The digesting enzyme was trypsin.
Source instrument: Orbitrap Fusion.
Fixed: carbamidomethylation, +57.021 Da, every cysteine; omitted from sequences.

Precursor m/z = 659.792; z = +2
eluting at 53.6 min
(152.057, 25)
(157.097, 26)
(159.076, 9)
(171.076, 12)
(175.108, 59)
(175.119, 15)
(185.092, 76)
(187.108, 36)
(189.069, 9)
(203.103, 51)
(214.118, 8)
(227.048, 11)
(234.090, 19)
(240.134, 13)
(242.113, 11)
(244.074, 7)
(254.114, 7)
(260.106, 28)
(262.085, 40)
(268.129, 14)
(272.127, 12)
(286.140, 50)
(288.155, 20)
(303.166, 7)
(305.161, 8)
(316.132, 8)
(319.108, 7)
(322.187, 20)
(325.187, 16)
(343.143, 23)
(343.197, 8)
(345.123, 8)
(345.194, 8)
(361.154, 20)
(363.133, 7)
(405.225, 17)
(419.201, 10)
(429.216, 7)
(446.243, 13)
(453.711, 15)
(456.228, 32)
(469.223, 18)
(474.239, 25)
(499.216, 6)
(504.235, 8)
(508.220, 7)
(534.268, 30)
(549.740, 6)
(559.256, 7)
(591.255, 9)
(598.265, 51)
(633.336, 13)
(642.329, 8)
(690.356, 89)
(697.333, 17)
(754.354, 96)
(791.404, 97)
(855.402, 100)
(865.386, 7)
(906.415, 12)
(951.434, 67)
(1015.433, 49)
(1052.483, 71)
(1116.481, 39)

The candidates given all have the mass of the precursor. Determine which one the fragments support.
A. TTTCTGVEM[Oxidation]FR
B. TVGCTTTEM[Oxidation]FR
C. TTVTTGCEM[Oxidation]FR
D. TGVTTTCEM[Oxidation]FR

Choice A (TTTCTGVEM[Oxidation]FR).

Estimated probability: 99%
Fragment matches: 157.10 (GV internal) | 159.08 (TG internal) | 175.11 (a2) | 175.12 (y1) | 185.09 (b2-H2O) | 203.10 (b2) | 234.09 (TC-CO internal) | 244.07 (TC-H2O internal) | 262.09 (TC internal) | 286.14 (b3-H2O) | 305.16 (y2-NH3) | 319.11 (CTG internal) | 322.19 (y2) | 345.12 (TTC-H2O internal) | 363.13 (TTC internal) | 405.23 (y3-CH4SO) | 419.20 (y7-H2O^2) | 469.22 (y3) | 499.22 (y8-H2O^2) | 508.22 (y8^2) | 534.27 (y4-CH4SO) | 549.74 (y9-H2O^2) | 598.27 (y4) | 633.34 (y5-CH4SO) | 690.36 (y6-CH4SO) | 697.33 (y5) | 754.35 (y6) | 791.40 (y7-CH4SO) | 855.40 (y7) | 951.43 (y8-CH4SO) | 1015.43 (y8) | 1052.48 (y9-CH4SO) | 1116.48 (y9)